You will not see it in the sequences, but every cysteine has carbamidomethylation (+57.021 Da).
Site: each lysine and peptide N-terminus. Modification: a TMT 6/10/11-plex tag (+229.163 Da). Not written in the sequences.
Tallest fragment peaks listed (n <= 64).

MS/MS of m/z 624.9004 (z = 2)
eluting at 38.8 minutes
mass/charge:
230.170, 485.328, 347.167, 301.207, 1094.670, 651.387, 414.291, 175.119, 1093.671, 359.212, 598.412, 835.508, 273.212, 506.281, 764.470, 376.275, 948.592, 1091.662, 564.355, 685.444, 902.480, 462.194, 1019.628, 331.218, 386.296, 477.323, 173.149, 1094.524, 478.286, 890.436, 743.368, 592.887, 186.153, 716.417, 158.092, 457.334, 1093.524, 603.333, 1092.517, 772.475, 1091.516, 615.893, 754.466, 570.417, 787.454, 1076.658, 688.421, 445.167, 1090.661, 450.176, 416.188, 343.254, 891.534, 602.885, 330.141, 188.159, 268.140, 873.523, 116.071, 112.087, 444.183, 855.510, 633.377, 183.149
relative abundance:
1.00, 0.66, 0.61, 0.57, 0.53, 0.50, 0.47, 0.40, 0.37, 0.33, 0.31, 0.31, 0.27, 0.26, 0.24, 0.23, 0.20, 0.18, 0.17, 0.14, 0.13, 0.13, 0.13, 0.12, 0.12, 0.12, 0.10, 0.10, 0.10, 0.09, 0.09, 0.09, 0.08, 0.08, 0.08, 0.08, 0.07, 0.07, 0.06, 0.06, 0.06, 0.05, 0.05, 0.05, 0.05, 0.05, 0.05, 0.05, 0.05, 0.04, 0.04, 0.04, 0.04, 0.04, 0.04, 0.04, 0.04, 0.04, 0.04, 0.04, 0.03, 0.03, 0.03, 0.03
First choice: ALAISSTK
Confidence: 99%
Could also be: nothing close
Elemental formula: C50[13C]8H103N11[15N]2O16
Precursor error: +0.6 ppm
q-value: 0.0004
From protein: 3-oxoacyl-[acyl-carrier-protein] synthase, mitochondrial (Oxsm, G3V6R7)
Position in protein: 370-377
Taxon: Rattus norvegicus
Precursor neutral mass: 1247.786 Da
Order not shown by the fragments: none
Peak assignments: 230.17 is cleaved tag; 273.21 is a(1); 301.21 is b(1); 376.28 is y(1); 386.30 is a(2); 414.29 is b(2); 457.33 is a(3); 477.32 is y(2); 485.33 is b(3); 564.36 is y(3); 570.42 is a(4); 598.41 is b(4); 615.89 is prec-18^2+; 633.38 is y(4)-18; 651.39 is y(4); 685.44 is b(5); 754.47 is b(6)-18; 764.47 is y(5); 772.48 is b(6); 835.51 is y(6); 855.51 is b(7)-18; 873.52 is b(7); 948.59 is y(7)

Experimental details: Biological source: Rattus norvegicus. Peptides were generated by digestion with trypsin. The instrument in this experiment was Q Exactive; ions were fragmented by HCD.